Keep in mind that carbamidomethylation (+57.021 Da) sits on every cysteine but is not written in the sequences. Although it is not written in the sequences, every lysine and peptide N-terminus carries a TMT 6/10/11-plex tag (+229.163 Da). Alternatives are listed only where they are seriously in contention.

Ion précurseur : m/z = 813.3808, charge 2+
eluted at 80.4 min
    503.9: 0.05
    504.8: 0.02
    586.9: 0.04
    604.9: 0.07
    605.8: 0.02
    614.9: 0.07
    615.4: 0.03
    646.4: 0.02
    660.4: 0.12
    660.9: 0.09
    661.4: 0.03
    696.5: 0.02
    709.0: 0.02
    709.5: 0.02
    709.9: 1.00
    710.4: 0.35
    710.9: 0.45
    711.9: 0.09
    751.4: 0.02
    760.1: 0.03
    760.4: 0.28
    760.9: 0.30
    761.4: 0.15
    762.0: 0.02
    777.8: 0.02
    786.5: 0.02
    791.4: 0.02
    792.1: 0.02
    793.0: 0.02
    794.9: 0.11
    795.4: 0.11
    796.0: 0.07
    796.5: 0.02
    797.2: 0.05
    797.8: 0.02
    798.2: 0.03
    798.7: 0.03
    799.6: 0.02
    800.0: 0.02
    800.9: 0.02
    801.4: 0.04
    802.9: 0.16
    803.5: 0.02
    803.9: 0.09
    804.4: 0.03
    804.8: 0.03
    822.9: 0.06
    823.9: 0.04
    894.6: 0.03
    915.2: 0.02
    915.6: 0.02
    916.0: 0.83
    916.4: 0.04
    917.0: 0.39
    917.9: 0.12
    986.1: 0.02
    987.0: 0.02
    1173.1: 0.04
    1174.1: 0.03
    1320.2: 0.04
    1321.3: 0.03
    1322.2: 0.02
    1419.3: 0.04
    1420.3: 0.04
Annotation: 709.9 y6 | 822.9 y7 +L | 916.0 b5 | 1173.1 b7 +PC | 1320.2 b8 +F | 1419.3 b9 +V | 823.9 y7 isotope | 1174.1 b7 isotope | 1321.3 b8 isotope | 1420.3 b9 isotope
Peptide: SCYYLPCFVTS
Confidence: about even, 55%
Could also be: other, about even, 45%

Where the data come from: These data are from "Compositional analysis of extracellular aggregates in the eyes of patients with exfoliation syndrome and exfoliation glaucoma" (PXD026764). The sample was taken from Homo sapiens. Recorded for this sample: material: lens capsule; fraction: 29% acetonitrile elution step. The proteins had been digested by trypsin. How were the spectra acquired? On Orbitrap Fusion, using CID. Fragment masses are of low resolution, good to about 0.5 m/z.